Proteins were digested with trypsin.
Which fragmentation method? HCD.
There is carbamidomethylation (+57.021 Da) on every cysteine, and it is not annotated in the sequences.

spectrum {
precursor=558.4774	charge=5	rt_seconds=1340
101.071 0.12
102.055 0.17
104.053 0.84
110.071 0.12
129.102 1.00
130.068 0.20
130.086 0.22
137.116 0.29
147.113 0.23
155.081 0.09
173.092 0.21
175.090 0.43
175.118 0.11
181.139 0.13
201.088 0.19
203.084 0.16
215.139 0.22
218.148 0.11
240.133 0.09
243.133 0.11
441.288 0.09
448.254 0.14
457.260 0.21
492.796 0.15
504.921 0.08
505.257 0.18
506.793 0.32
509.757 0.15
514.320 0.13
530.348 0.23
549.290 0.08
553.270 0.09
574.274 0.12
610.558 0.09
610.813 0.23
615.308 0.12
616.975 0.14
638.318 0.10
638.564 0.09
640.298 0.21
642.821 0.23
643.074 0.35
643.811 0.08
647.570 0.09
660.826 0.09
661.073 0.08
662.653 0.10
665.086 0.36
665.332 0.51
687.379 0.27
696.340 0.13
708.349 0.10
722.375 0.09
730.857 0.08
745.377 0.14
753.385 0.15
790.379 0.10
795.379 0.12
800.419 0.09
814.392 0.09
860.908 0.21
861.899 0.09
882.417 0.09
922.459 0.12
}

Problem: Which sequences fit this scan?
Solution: MAEEKLTHKMEANKENREAQMAAK (near certain, 99%)

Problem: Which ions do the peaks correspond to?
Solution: Imm-Q at 101.07 | Imm-E at 102.06 | Imm-M at 104.05 | Imm-H at 110.07 | y(1)-H2O at 129.10 | y(1)-NH3 at 130.09 | y(1) at 147.11 | a(2) at 175.09 | b(2) at 203.08 | y(2) at 218.15 | y(9)++ at 509.76 | y(10)++ at 574.27 | y(16)+++ at 616.98 | y(11)++ at 638.32 | y(17)+++ at 662.65 | y(18)+++ at 696.34 | y(13)++ at 730.86 | b(20)+++ at 790.38 | y(14)++ at 795.38 | y(15)++ at 860.91 | b(8)-H2O at 922.46

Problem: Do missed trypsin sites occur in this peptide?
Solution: Number missed: 4, directly after K5, K9, K14 and R17.

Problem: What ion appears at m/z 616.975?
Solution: m/z: 616.975 | Ion: y(16)+++ | Description: the last 16 residues (KMEANKENREAQMAAK), charge 3+

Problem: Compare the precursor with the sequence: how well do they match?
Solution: Error +1.4 ppm vs. calculated m/z 558.4766.